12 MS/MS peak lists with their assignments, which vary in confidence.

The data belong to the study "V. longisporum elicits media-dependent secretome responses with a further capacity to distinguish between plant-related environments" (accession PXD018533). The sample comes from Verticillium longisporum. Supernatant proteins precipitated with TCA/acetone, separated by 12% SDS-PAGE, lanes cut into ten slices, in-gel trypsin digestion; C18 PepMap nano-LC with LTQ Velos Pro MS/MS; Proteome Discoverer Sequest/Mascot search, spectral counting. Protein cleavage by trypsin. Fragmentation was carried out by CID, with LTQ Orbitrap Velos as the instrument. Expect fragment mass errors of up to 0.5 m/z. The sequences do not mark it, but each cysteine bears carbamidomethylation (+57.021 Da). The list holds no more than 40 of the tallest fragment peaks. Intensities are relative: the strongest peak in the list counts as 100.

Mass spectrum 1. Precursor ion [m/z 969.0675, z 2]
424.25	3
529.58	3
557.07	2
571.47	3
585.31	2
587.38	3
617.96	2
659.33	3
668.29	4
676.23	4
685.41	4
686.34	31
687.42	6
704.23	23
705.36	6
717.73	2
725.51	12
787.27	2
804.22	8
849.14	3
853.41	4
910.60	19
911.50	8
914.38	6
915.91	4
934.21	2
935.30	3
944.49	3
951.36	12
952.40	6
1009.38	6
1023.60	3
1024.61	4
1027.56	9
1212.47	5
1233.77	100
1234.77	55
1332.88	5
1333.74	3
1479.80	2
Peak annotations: y5 529.58, b6-H2O 587.38, a7 676.23, b7-H2O 686.34, b7 704.23, b7 iso1 705.36, y14++ 717.73, y7 725.51, y8 853.41, y9 910.60, y9 iso1 911.50, b9 914.38, y10 1023.60, b10 1027.56, b12 1212.47, y12 1233.77, y12 iso1 1234.77, y13 1332.88, y13 iso1 1333.74, b15 1479.80
Peptide call: AGLFN(deam)TVPIIGQPVAAVLR 0.90
Explained intensity: 78%
Bonds covered: 9 of 18
Stretches of unproven order: A1-N5, P8-I9, P13-V14, A16-R19

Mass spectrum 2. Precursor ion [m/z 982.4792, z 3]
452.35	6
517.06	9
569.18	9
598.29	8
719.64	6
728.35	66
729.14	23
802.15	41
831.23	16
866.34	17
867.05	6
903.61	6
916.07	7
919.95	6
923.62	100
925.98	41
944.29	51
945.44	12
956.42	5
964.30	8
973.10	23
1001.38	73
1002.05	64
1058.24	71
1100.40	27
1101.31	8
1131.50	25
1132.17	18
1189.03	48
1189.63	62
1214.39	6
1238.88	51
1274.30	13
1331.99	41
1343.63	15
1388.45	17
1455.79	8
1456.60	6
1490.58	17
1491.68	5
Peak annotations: y8++ 452.35, y9++ 517.06, b6 569.18, y10++ 598.29, y12++ 728.35, y13++ 802.15, b8 831.23, y14++ 866.34, b16-H2O++ 867.05, y15++ 923.62, y24+++ 925.98, b9 944.29, b9 iso1 945.44, y16-NH3++ or y16-H2O++ 964.30, y16++ 973.10, b10 or y17++ 1001.38, y18++ 1058.24, b11 1100.40, b11 iso1 1101.31, y19++ 1131.50, y20++ 1189.03, b12 1214.39, y21++ 1238.88, y22++ 1274.30, y23++ 1331.99, b24++ or b13 1343.63, y24++ 1388.45, b14 1490.58, b14 iso1 1491.68
Peptide call: AVIDAVDFLGVNEFPYYENDKGN(deam)NIK 0.35 / AVIDAVDFLGVNEFPYYEN(deam)DKGNNIK 0.30 / AVIDAVDFLGVNEFPYYENDKGNN(deam)IK 0.30
The doubt is over which residue is modified.

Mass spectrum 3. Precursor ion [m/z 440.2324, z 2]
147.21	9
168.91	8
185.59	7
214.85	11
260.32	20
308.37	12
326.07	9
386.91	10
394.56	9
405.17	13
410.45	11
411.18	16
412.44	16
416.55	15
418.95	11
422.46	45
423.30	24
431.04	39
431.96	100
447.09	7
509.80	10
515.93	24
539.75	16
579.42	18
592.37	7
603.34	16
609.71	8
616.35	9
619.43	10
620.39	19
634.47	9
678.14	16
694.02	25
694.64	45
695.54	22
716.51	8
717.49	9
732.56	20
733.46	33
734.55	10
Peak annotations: y1 147.21, y2 260.32, precursor-H2O++ 431.04, y5 579.42, a6 592.37, b6-NH3 603.34, b6 620.39, y6 694.64, y6 iso1 695.54, b7-NH3 716.51, b7 733.46, b7 iso1 734.55
Peptide call: ANN(deam)YGVIK 0.95
Explained intensity: 34%
Bonds covered: 4 of 7
Stretches of unproven order: A1-N2, Y4-V6

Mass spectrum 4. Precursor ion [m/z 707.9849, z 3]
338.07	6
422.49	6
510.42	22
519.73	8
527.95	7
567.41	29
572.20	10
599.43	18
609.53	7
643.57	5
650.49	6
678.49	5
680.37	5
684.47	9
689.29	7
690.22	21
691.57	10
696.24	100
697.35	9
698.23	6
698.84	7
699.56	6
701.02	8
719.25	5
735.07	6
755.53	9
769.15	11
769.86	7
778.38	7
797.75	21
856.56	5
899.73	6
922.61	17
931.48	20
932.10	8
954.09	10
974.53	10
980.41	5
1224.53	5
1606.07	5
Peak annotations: y4 or b5-H2O 510.42, b10++ 519.73, y5 567.41, b6 599.43, y6-H2O 650.49, b14++ 684.47, y7 755.53, b16++ 778.38, y16++ or b17-H2O++ 797.75, b9-H2O 856.56, y9 899.73, y19-H2O++ 922.61, y19++ 931.48, b20++ 974.53
Peptide call: IM(ox)PLGASSTYGEGSSTGN(deam)GYR 0.85
Explained intensity: 39%
Bonds covered: 7 of 20
Source protein: SGNH hydrolase-type esterase domain-containing protein (BN1723_011745, A0A0G4LAB8)
Stretches of unproven order: I1-M2, P3-A6, S7-Y10, G11-E12, G13-S14, S15-T16, G17-Y20

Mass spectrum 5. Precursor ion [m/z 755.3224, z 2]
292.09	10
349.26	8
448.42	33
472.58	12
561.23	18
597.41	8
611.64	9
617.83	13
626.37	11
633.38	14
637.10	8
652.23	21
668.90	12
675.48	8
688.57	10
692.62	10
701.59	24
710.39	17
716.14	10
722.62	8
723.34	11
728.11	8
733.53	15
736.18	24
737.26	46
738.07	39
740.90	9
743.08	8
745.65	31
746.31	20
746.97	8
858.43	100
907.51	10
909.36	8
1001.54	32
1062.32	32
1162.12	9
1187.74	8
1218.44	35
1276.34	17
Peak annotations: b2 292.09, b3 349.26, y4 448.42, y5 561.23, b5 652.23, y12++ 675.48, precursor-H2O++ 746.31, y8 858.43, y9 1001.54, b9 1062.32, y11 1218.44, b11 1276.34
Peptide call: CMGCE(me)PEAIDVSK 0.90
Explained intensity: 45%
Bonds covered: 8 of 12
Stretches of unproven order: P6-A8, D10-V11, S12-K13

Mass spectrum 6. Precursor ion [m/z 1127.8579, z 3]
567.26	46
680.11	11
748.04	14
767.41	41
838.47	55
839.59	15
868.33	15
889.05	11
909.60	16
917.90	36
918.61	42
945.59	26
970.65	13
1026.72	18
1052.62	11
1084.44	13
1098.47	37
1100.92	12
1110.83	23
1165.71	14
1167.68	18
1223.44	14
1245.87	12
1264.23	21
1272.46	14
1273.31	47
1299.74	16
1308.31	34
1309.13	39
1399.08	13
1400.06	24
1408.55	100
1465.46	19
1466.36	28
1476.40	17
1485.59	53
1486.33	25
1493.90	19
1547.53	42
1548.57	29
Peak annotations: y4 567.26, y6 767.41, y7 838.47, y7 iso1 839.59, b17++ 868.33, b18++ 917.90, y16++ 945.59, b20++ 1026.72, y9 1052.62, b22++ 1165.71, y10 1167.68, b23++ 1223.44, b25++ 1308.31, b27++ 1408.55, y27-H2O++ 1476.40, y27++ 1485.59, y13 1547.53, y13 iso1 1548.57
Peptide call: LADLPAGAIASHEFVNEVGCYDDVASIDW(diox)SK 0.40

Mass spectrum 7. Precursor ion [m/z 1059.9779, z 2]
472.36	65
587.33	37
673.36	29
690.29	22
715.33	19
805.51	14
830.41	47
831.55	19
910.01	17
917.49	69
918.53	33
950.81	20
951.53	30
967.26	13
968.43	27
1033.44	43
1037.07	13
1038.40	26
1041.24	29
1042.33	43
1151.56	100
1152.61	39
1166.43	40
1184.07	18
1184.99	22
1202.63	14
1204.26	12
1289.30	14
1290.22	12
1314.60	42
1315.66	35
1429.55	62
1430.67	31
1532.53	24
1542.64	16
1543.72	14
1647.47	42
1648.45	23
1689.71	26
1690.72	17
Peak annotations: y4 472.36, y5 587.33, b5-NH3 673.36, b5 690.29, y6 715.33, b6 805.51, y7 830.41, y7 iso1 831.55, y15++ 910.01, y8 917.49, y8 iso1 918.53, b7 968.43, b8-NH3 1038.40, y10 1151.56, y10 iso1 1152.61, b9 1202.63, y11 1314.60, y11 iso1 1315.66, y12 1429.55, y12 iso1 1430.67, b12 1532.53, y13 1542.64, y13 iso1 1543.72, y14 1689.71, y14 iso1 1690.72
Peptide call: NWEFLN(deam)YSFSDQDPISR 0.98
Explained intensity: 69%
Bonds covered: 11 of 16
Stretches of unproven order: N1-W2, S8-F9, P14-R17

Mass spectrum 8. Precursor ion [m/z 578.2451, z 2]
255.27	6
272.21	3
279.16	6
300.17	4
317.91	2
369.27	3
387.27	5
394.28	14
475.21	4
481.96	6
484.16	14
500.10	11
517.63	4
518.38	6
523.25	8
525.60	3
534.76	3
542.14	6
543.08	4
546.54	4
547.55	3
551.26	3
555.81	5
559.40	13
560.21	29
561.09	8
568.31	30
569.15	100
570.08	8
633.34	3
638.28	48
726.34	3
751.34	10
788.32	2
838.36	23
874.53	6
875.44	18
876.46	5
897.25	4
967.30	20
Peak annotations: b3-H2O 300.17, b4-H2O 387.27, y3 394.28, y8++ 484.16, b5 518.38, y4 523.25, y9++ 534.76, precursor-H2O++ 569.15, b6 633.34, y5 638.28, y6 751.34, y7 838.36, y8 967.30
Peptide call: STQ(deam)SIDESCK 0.99
Explained intensity: 57%
Bonds covered: 7 of 9
Stretches of unproven order: S8-K10

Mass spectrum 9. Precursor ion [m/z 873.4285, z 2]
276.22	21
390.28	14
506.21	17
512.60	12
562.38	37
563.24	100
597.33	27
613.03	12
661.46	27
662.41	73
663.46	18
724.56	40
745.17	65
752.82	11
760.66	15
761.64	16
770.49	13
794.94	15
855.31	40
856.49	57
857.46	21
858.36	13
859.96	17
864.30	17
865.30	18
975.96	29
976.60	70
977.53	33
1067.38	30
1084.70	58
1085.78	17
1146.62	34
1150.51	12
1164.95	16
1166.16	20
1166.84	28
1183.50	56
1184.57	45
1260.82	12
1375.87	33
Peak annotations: y2 276.22, y4 506.21, y5 563.24, y6 662.41, y6 iso1 663.46, y14++ 745.17, y7 761.64, b7 770.49, precursor-H2O++ 864.30, precursor-NH3++ 865.30, y9 976.60, y9 iso1 977.53, b10 1084.70, b10 iso1 1085.78, y11 1146.62, b11 1183.50, b11 iso1 1184.57, y12 1260.82, y13 1375.87
Peptide call: AWIDNGITNVVGDN(deam)TR 0.85
Explained intensity: 59%
Bonds covered: 10 of 15
Stretches of unproven order: A1-W2, G6-I7, T8-N9, D13-N14, T15-R16

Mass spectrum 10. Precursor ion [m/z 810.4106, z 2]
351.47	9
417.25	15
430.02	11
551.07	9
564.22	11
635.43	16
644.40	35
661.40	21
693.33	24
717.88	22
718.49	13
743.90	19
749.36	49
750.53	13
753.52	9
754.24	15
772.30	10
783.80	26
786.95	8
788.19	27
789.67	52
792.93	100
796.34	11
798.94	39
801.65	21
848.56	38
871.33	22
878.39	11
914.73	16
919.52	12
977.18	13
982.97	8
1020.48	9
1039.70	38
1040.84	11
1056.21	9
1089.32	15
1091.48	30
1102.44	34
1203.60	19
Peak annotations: y3 417.25, b5 430.02, y4 564.22, y5 635.43, y6 749.36, y6 iso1 750.53, b9-H2O 754.24, b9 772.30, precursor-H2O++ 801.65, y7 848.56, b10 871.33, y8 919.52, y9 1020.48, y10 1091.48, b13 1203.60
Peptide call: Q(deam)GTAAVATAVNAFNQR 0.80

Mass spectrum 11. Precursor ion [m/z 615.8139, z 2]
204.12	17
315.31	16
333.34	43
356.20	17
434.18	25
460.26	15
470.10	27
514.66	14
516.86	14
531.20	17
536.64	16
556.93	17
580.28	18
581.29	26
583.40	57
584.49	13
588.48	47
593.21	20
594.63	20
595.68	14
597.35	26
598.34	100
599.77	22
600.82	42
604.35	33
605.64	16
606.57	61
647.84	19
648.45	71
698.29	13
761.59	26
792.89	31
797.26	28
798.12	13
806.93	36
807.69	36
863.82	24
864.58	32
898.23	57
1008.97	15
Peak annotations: y2 204.12, y3 333.34, y4 434.18, b5 470.10, b6 583.40, b6 iso1 584.49, precursor-H2O++ 606.57, y6 648.45, b7 698.29, y7 761.59, b8 797.26, b8 iso1 798.12, b9 898.23
Peptide call: (fo)-GVDGLLDVTEGK 0.85
Explained intensity: 39%
Bonds covered: 6 of 11
Stretches of unproven order: G1-L5, G11-K12

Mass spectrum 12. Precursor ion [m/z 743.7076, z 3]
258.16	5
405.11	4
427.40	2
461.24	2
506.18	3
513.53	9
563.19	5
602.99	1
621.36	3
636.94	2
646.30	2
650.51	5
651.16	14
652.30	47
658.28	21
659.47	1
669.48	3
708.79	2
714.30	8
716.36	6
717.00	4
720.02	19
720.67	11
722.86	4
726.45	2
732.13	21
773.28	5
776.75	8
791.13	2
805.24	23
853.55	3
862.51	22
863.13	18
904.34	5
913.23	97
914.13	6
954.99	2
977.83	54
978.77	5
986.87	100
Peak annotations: b2 258.16, b3 405.11, b4 506.18, y9++ 513.53, y18+++ 658.28, y12++ 669.48, y13++ 720.02, b7-H2O 773.28, y14++ 776.75, y15++ 805.24, y7 853.55, y16++ 862.51, y17++ 913.23, y18++ 986.87
Peptide call: AWM(ox)TN(deam)GITNVVGDNTRPPLR 0.90
Explained intensity: 58%
Bonds covered: 9 of 19
Stretches of unproven order: A1-W2, N9-V11, G12-D13, N14-R20